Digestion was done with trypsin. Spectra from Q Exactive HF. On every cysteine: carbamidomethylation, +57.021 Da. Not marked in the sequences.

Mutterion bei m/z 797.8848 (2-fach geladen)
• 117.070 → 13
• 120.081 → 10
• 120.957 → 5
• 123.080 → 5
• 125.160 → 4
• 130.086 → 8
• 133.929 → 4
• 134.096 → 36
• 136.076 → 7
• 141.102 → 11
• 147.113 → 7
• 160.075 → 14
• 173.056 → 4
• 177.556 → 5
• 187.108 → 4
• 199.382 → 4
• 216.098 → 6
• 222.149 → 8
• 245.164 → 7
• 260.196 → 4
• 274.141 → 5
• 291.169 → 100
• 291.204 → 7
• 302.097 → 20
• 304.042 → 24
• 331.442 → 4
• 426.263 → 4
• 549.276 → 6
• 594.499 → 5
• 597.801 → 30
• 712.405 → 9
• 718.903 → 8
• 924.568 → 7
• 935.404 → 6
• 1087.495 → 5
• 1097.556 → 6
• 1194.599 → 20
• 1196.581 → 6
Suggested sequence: DGEVPPEEFSTFIK, 0.90
Molecular formula: C73H107N15O25
Theoretical neutral mass: 1593.7563 Da
Bond coverage: 6 of 13
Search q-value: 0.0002
Measured neutral mass: 1593.755 Da
Stretches of unproven order: D1-G2, P6-F12
Assignments:
• 117.070 → 13 = ?
• 120.081 → 10 = imm(F)
• 120.957 → 5 = ?
• 123.080 → 5 = ?
• 125.160 → 4 = ?
• 130.086 → 8 = y1-NH3
• 133.929 → 4 = ?
• 134.096 → 36 = ?
• 136.076 → 7 = ?
• 141.102 → 11 = ?
• 147.113 → 7 = y1
• 160.075 → 14 = ?
• 173.056 → 4 = b2
• 177.556 → 5 = ?
• 187.108 → 4 = ?
• 199.382 → 4 = ?
• 216.098 → 6 = ?
• 222.149 → 8 = ?
• 245.164 → 7 = ?
• 260.196 → 4 = y2
• 274.141 → 5 = ?
• 291.169 → 100 = ?
• 291.204 → 7 = ?
• 302.097 → 20 = b3
• 304.042 → 24 = ?
• 331.442 → 4 = ?
• 426.263 → 4 = ?
• 549.276 → 6 = y9++
• 594.499 → 5 = ?
• 597.801 → 30 = y10++
• 712.405 → 9 = ?
• 718.903 → 8 = ?
• 924.568 → 7 = ?
• 935.404 → 6 = ?
• 1087.495 → 5 = ?
• 1097.556 → 6 = y9
• 1194.599 → 20 = y10
• 1196.581 → 6 = ?